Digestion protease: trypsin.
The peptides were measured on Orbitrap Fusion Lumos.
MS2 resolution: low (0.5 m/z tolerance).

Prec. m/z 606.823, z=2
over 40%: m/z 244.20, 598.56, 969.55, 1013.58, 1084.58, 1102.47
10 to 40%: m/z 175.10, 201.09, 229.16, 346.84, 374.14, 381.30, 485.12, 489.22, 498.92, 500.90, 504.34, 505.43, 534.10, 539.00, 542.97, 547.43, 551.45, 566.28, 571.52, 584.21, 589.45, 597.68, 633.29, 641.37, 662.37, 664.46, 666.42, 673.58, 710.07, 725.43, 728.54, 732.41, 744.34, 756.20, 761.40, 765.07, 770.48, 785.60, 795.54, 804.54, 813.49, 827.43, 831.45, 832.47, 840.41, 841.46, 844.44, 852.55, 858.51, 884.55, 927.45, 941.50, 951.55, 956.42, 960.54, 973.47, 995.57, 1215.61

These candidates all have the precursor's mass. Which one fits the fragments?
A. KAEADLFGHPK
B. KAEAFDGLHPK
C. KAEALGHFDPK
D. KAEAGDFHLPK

Final answer: B, KAEAFDGLHPK.

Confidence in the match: 99%
Identified fragments: 244.20 y2 | 381.30 y3 | 542.97 y10(2+) | 547.43 b5 | 551.45 y5 | 662.37 b6 | 666.42 y6 | 813.49 y7 | 832.47 b8 | 884.55 y8 | 951.55 b9-H2O | 969.55 b9 | 995.57 y9-H2O | 1013.58 y9 | 1084.58 y10